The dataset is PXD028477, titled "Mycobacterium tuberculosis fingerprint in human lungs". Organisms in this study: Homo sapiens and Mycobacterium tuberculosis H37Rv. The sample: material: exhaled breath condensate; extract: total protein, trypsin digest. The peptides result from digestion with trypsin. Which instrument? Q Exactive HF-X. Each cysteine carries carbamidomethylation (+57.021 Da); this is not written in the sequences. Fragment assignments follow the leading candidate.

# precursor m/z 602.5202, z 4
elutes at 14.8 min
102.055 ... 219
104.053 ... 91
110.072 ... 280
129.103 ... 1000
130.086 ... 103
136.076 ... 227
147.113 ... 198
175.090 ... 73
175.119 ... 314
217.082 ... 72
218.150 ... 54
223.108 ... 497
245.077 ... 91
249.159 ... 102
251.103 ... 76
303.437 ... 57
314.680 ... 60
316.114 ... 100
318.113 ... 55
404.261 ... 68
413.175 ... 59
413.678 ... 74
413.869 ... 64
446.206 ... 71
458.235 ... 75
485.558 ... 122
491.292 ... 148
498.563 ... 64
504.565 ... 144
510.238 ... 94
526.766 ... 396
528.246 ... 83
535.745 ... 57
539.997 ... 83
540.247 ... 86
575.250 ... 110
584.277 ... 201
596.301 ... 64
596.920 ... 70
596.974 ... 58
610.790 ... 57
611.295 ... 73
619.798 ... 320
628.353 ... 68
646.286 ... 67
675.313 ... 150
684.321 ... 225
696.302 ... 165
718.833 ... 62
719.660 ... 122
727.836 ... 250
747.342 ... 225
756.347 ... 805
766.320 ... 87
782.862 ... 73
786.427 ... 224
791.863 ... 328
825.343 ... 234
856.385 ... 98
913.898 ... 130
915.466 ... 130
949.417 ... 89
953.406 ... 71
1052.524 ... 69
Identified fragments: 175.119 y1+ | 404.261 y3+ | 491.292 y4+ | 628.353 y5+ | 314.680 y5++ | 786.427 y7+ | 915.466 y8+ | 458.235 y8++ | 1052.524 y9+ | 526.766 y9++ | 584.277 y10++ | 619.798 y11++ | 684.321 y12++ | 727.836 y13++ | 485.558 y13+++ | 756.347 y14++ | 504.565 y14+++ | 791.863 y15++ | 528.246 y15+++ | 856.385 y16++ | 913.898 y17++ | 949.417 y18++ | 719.660 y20+++ | 539.997 y20++++ | 251.103 b2+ | 510.238 b4+ | 696.302 b6+ | 825.343 b7+ | 413.175 b7++ | 953.406 b9+ | 610.790 y11-H2O++ | 675.313 y12-H2O++ | 718.833 y13-H2O++ | 747.342 y14-H2O++ | 782.862 y15-H2O++ | 223.108 a2+ | 217.082 internal SE | 245.077 internal DE | 316.114 internal ADE | 318.113 internal MAD | 446.206 internal KMAD | 102.055 imm E | 104.053 imm M | 110.072 imm H | 136.076 imm Y | 540.247 y20++++ isotope | 611.295 y11-H2O++ isotope
Rank 1: SYKMADEAGSEADHEGTHSTKR
How sure: 0.99
Matched intensity: 77%; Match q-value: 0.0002; Measured neutral mass: 2406.052 Da; Residues the ladder does not order: S1-Y2, K3-M4, G16-T17, T20-K21